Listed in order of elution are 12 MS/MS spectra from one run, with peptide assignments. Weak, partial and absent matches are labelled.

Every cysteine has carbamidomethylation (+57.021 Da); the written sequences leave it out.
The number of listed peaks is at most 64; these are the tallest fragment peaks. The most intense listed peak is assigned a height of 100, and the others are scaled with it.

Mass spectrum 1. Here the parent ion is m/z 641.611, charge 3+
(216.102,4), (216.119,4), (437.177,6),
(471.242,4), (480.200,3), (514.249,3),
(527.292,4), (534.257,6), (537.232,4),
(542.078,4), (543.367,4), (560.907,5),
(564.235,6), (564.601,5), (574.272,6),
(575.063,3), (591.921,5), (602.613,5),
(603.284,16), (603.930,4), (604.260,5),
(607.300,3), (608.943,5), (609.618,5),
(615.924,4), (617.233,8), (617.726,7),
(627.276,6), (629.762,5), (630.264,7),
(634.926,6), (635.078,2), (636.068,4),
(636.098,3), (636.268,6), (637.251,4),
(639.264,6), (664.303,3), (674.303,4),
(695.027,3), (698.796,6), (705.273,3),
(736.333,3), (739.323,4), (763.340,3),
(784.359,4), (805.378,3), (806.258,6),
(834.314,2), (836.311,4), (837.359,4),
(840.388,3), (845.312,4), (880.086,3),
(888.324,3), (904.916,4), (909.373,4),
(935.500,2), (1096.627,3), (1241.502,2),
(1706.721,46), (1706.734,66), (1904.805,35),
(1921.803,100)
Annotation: no assignments
First choice: none found

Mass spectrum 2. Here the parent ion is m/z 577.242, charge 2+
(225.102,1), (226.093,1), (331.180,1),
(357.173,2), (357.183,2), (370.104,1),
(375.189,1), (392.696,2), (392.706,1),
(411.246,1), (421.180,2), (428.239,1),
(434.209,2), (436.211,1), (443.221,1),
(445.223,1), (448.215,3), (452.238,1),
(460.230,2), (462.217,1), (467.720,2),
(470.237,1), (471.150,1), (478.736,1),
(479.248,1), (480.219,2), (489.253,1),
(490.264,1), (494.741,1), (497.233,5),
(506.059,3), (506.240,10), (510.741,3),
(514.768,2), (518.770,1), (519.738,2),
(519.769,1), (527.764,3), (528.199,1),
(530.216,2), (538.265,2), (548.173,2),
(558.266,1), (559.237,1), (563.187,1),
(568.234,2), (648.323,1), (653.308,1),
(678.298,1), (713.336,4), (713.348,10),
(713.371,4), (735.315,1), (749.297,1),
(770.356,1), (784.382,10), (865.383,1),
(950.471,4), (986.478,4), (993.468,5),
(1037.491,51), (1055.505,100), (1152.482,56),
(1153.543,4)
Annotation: {"489.253": "y3 +WQR", "713.348": "y5 +HS", "357.173": "y5(2+)", "784.382": "y6 +A", "392.696": "y6(2+)", "443.221": "y7(2+) +T", "986.478": "y8 +T", "370.104": "b3 +S(+79.97)TT", "434.209": "y7-H2O(2+)", "480.219": "b5-H3PO4", "568.234": "precursor-H2O(2+)"}
First choice: S(+79.97)TTAHSWQR - 90%

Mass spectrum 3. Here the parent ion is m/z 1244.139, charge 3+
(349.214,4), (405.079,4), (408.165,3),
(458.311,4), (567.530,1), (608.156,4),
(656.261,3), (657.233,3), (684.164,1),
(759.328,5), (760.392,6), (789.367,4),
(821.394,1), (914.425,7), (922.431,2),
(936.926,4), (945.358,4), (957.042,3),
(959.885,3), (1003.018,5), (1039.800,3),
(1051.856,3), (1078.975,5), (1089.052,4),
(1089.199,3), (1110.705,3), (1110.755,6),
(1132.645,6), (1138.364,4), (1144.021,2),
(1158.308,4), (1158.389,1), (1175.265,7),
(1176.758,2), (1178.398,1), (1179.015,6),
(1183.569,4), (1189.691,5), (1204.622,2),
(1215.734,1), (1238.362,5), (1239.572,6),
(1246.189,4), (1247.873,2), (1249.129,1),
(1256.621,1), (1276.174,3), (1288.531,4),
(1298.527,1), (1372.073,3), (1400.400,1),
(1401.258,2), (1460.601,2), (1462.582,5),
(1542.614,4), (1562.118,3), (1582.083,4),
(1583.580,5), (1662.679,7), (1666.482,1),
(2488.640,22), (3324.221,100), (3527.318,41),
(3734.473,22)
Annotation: no assignments
First choice: no peptide assigned

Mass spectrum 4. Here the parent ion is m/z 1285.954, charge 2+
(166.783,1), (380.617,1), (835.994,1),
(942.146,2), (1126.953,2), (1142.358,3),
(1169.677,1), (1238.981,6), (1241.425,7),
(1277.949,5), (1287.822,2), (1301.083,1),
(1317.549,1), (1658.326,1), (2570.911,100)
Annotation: no assignments
First choice: no reliable match

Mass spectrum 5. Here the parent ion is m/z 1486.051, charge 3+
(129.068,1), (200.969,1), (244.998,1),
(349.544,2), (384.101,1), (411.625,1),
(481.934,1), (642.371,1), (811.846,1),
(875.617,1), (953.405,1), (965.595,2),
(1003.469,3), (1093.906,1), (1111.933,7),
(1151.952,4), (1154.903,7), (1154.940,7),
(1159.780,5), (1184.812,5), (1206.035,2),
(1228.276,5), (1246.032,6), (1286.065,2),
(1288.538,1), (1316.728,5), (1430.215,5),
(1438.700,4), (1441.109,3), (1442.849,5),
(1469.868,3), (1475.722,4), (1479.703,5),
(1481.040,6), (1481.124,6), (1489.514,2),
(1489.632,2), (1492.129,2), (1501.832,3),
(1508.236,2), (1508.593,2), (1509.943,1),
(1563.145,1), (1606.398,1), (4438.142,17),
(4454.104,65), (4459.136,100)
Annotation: no assignments
First choice: unidentified

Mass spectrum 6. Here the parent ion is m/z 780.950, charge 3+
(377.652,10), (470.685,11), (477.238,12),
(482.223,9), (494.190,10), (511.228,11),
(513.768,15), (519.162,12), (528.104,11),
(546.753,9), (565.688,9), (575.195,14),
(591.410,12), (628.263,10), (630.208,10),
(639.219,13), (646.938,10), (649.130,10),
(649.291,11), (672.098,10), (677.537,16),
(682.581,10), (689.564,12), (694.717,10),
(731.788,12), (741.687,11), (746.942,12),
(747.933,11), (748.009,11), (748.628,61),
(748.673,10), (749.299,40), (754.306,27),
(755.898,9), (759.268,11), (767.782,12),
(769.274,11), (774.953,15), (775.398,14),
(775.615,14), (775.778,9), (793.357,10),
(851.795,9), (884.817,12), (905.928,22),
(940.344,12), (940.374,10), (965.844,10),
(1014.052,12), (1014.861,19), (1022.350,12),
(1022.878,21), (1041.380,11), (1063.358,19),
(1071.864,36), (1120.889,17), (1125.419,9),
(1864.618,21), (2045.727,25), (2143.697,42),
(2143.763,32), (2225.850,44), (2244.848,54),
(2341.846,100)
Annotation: no assignments
First choice: no reliable match

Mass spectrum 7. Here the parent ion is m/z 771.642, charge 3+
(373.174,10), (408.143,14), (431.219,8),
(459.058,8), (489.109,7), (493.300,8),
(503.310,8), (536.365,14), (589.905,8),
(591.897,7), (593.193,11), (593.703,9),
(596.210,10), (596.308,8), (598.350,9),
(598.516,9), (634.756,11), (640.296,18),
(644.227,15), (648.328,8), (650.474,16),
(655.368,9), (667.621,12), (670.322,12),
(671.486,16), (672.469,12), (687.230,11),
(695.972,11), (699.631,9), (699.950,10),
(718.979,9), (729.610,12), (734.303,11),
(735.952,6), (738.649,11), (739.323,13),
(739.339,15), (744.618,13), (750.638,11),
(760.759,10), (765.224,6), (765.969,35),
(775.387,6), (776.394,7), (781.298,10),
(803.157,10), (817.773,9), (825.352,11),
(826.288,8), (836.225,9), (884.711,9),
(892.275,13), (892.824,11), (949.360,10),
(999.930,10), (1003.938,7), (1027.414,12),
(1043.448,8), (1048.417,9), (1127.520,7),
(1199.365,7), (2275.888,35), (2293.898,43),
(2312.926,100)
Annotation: no assignments
First choice: no peptide assigned

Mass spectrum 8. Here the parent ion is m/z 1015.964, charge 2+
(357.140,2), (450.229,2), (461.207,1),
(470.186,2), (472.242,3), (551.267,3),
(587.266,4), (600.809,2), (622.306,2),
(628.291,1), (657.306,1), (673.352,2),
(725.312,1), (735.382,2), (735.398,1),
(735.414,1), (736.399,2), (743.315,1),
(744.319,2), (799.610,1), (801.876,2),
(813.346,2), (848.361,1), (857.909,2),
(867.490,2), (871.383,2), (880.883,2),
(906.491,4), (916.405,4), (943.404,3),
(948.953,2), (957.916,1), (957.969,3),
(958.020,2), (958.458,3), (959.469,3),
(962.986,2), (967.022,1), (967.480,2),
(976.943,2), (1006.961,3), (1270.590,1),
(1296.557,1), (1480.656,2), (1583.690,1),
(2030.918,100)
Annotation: {"551.267": "y5", "622.306": "y6 +A", "735.382": "y7 +L", "1270.590": "y12", "472.242": "b5", "587.266": "b6 +D", "848.361": "b9 +SSS", "1480.656": "b15", "871.383": "y17-H2O(2+)", "957.916": "y19-NH3(2+)", "743.315": "b8-H2O", "1006.961": "precursor-H2O(2+)", "2030.918": "precursor"}
First choice: VTAEADSSSPT(+79.97)GILATSESK - 70%; else VTAEADSSS(+79.97)PTGILATSESK - 20%

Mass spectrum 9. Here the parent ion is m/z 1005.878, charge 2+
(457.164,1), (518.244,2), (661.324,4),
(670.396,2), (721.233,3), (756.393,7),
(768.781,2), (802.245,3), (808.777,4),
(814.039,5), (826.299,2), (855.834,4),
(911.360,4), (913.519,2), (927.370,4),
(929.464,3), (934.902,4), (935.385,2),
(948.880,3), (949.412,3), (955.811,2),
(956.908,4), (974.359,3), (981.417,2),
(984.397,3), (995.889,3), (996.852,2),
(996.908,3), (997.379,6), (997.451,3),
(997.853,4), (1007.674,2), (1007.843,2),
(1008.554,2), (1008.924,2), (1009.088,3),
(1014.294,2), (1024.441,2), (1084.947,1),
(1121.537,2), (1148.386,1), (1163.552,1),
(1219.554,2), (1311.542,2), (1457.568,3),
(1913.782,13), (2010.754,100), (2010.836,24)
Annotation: no assignments
First choice: not identified

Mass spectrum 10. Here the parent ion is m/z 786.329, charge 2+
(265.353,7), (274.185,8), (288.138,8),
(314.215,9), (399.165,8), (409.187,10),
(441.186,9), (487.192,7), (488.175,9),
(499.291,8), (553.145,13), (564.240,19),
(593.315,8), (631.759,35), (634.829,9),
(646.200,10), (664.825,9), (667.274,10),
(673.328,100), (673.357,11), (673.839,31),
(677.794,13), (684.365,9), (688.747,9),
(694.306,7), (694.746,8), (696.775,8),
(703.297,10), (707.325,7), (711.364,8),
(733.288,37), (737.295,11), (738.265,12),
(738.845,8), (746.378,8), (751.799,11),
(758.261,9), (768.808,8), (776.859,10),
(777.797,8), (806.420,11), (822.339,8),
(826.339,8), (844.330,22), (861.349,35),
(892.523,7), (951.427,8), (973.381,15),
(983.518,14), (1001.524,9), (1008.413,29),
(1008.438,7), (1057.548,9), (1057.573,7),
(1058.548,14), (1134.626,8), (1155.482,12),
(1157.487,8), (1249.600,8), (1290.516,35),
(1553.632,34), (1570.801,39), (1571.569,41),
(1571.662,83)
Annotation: {"733.288": "y5", "861.349": "y6 +Q", "1008.413": "y7 +F", "1155.482": "y8 +F", "564.240": "b5", "399.165": "b4-H2O", "822.339": "b7-NH3"}
First choice: NSSQFFQSY(+79.97)VER - 90%

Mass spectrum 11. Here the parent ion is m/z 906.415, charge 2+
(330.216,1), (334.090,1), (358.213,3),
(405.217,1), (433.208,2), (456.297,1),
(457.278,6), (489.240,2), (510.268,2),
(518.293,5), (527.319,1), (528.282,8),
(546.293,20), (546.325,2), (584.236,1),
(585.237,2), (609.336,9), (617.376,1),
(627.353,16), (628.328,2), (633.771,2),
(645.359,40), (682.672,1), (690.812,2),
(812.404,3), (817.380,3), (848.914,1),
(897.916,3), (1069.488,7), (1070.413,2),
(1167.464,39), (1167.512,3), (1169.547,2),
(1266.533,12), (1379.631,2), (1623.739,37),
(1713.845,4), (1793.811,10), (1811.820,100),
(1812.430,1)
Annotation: {"489.240": "y4", "1070.413": "y9", "1167.464": "y10 +P", "584.236": "y10(2+)", "1266.533": "y11 +V", "633.771": "y11(2+)", "1623.739": "y14 +PFI", "433.208": "b4", "546.293": "b5 +I", "645.359": "b6 +V", "1069.488": "y10-H3PO4", "528.282": "b5-H2O", "627.353": "b6-H2O", "518.293": "a5", "1811.820": "precursor", "358.213": "internal PFI", "457.278": "internal PFIV"}
First choice: STPFIVPSS(+79.97)PTEQEGR - 60%; else STPFIVPS(+79.97)SPTEQEGR - 15%; else STPFIVPSSPT(+79.97)EQEGR - 15%

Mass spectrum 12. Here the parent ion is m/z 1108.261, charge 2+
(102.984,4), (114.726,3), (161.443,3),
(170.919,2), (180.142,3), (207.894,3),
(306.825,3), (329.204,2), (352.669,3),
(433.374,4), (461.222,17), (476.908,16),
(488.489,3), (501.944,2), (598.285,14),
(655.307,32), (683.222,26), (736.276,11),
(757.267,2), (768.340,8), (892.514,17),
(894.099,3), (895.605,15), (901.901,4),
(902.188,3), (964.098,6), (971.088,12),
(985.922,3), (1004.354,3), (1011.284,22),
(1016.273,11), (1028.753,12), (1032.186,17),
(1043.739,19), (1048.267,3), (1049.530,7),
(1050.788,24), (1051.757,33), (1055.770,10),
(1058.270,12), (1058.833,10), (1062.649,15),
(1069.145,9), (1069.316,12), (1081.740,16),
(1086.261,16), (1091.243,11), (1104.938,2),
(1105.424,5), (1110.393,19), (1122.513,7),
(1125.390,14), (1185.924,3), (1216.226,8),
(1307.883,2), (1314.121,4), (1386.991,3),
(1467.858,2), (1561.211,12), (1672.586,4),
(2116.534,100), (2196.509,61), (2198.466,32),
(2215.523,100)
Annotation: no assignments
First choice: not identified

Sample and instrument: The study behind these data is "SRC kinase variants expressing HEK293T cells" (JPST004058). Derived from Homo sapiens. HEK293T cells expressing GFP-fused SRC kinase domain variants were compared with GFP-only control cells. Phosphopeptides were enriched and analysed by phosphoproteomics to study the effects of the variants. Recorded for this sample: strain: HEK293T; material: cell lysate; extract: TiO2 phosphopeptide enrichment. Enzyme: trypsin.